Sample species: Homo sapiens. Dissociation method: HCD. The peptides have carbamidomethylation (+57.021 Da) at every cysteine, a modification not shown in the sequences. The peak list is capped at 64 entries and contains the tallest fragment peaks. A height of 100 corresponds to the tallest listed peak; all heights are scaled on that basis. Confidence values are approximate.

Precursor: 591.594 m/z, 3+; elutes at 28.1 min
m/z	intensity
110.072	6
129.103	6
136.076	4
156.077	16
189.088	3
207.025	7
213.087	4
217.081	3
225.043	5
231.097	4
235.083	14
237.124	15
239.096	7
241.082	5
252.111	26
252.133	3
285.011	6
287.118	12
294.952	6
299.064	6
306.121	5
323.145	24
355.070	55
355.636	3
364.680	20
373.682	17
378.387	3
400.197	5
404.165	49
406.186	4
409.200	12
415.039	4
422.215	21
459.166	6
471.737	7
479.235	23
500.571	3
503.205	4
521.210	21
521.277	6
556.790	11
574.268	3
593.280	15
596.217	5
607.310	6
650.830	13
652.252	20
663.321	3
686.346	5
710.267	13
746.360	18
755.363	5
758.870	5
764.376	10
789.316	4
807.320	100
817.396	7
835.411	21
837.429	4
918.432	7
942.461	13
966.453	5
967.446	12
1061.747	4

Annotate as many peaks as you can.
imm(H) = 110.072 | y1 = 156.077 | internal ST = 189.088 | b2-NH3 = 235.083 | b2 = 252.111 | y2 = 287.118 | b3-NH3 = 306.121 | b3 = 323.145 | y7^2 = 355.636 | b8-H2O^2 = 373.682 | y8^2 = 404.165 | internal PGGHG = 406.186 | b9-H2O^2 = 409.200 | b4 = 422.215 | y4 = 459.166 | b5 = 479.235 | internal PGGHGD = 521.210 | y5 = 596.217 | b7 = 663.321 | y7 = 710.267 | b8-H2O = 746.360 | b8 = 764.376 | y8-H2O = 789.316 | y8 = 807.320 | b9-H2O = 817.396 | b9 = 835.411 | b10 = 966.453

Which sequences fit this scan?
NHAVGPSTAMPGGHGDMH, firm

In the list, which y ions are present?
y1, y2, y4, y5, y7 and y8.